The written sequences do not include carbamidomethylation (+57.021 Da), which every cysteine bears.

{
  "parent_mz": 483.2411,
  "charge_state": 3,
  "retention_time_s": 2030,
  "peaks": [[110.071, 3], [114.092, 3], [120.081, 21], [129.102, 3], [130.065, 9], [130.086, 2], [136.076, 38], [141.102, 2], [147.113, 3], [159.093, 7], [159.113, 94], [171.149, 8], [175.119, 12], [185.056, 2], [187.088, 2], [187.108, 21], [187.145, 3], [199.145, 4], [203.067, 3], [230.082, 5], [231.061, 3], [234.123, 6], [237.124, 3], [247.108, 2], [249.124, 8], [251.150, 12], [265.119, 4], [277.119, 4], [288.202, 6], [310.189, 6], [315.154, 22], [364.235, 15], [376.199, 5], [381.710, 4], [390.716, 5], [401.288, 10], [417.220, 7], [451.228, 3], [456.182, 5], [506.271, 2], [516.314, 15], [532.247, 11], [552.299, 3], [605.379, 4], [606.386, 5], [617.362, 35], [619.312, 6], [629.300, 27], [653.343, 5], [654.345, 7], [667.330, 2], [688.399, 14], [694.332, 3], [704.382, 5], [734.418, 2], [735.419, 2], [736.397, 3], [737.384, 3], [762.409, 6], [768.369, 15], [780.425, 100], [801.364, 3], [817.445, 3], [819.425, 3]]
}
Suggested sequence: LHIPWGDPDNQR
Assignment confidence: almost certain
Theoretical neutral mass: 1446.7004 Da
Mass error: +0.7 ppm
Bond coverage: 7 of 11
Taxon: Scophthalmus maximus
Observed mass: 1446.701 Da
Residues the ladder does not order: L1-H2, P4-G6, N10-Q11
Peak labels: imm. H = 110.071; imm. W = 159.093; y1 = 175.119; b2 = 251.150; y5²⁺ = 315.154; b3 = 364.235; y3 = 417.220; y4 = 532.247; y5 = 629.300; b6 = 704.382
Apparently also in the isolation window: SVYTDLIR/2 at m/z 483.77, with b2 = 187.108; y2 = 288.202; y3 = 401.288; y4 = 516.314; y5 = 617.362; y6 = 780.425

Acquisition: Organism: Scophthalmus maximus. The sample: material: liver lipid droplets; time: 48 hours post-injection; treatment: PBS injection (control). Protease: trypsin. Instrument = Q Exactive HF; fragmentation = HCD.